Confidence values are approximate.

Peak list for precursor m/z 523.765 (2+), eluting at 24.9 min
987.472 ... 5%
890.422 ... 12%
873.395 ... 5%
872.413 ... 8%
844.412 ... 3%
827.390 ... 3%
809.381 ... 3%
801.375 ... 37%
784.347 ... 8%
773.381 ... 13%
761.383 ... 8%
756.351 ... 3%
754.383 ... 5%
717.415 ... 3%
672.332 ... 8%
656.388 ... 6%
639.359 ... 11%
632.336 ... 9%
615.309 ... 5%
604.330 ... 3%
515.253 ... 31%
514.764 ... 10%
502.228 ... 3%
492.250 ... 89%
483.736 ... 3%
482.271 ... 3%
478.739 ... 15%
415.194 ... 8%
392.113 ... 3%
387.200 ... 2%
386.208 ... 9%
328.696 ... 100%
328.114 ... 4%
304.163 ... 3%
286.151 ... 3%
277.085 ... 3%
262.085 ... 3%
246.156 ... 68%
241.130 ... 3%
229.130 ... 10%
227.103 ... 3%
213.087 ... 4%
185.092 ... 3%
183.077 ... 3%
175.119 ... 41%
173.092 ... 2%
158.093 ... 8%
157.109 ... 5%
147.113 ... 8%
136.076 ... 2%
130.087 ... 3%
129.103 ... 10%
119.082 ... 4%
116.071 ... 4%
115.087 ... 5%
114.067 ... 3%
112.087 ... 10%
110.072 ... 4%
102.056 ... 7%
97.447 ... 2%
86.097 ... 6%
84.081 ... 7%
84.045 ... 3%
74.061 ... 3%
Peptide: REESLGEAR
Posterior probability: 99%
PTMs: none
Molecular formula: C41H71N15O17
Theoretical neutral mass: 1045.5152 Da
Intensity explained: 49%
Cleavages seen: 8 of 8
Protein: Spectrin beta chain (Sptbn2, Q68FG2)
Residues: 1057-1065
Neutral mass: 1045.515 Da
Fragment ions:
84.045,immonium E-H2O
86.097,immonium L/I
102.056,immonium E
112.087,immonium R-NH3
157.109,y1-H2O
158.093,y1-NH3
175.119,y1
229.130,y2-NH3
246.156,y2
286.151,b2
387.200,a3
415.194,b3
502.228,b4
514.764,p-H2O²⁺
515.253,p-NH3²⁺
615.309,b5
632.336,y6
672.332,b6
761.383,y7
773.381,a7
784.347,b7-NH3
801.375,b7
844.412,a8
872.413,b8
873.395,y8-NH3
890.422,y8

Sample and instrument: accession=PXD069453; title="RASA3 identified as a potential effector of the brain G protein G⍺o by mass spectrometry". This one is from Mus musculus. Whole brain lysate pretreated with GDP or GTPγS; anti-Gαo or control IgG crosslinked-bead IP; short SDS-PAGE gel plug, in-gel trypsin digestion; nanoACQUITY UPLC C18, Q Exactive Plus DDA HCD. Recorded for this sample: material: whole brain lysate immunoprecipitate; treatment: control IgG IP; extract: gel plug in-gel tryptic digest. The digestion used trypsin. Fragmentation: HCD; instrument: Q Exactive Plus.